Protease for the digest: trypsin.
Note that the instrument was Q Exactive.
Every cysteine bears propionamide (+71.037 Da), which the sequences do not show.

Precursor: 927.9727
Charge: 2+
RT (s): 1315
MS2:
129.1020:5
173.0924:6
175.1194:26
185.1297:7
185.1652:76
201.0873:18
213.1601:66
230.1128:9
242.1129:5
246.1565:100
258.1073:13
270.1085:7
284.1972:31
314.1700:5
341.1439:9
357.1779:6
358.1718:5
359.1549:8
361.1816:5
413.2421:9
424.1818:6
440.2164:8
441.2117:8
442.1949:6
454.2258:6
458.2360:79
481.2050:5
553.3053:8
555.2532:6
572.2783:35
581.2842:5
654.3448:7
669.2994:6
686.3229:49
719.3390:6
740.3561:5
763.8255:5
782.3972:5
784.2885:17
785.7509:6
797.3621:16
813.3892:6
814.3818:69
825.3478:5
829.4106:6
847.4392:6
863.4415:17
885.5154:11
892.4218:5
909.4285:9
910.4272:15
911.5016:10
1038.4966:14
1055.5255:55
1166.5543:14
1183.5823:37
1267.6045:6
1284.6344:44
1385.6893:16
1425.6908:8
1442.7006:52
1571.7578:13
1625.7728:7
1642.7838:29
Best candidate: VIAEGTTQQLQNNPDAR (99%)
Modified residues: none
Explained intensity: 81%
Bonds covered: 14 of 16
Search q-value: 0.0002
Measured neutral mass: 1853.931 Da
Fragment matches: y2+ (246.1565), y4+ (458.2360), a2+ (185.1652), y7+ (814.3818), b2+ (213.1601), y9+ (1055.5255), y13+ (1442.7006), y6+ (686.3229), y11+ (1284.6344), y10+ (1183.5823), y5+ (572.2783), b3+ (284.1972), y15+ (1642.7838), y1+ (175.1194), internal AE (201.0873), y7-NH3+ (797.3621), y12+ (1385.6893), y9-NH3+ (1038.4966), y10-NH3+ (1166.5543), internal AEG (258.1073), y14+ (1571.7578), internal TQ (230.1128), b4+ (413.2421), y4-NH3+ (441.2117), internal AEGT (359.1549), internal IA (185.1297), b7-H2O+ (654.3448), internal AE-CO (173.0924), y6-NH3+ (669.2994), y5-NH3+ (555.2532), y11-NH3+ (1267.6045), internal IAE (314.1700), y3+ (361.1816), internal TQQ (358.1718)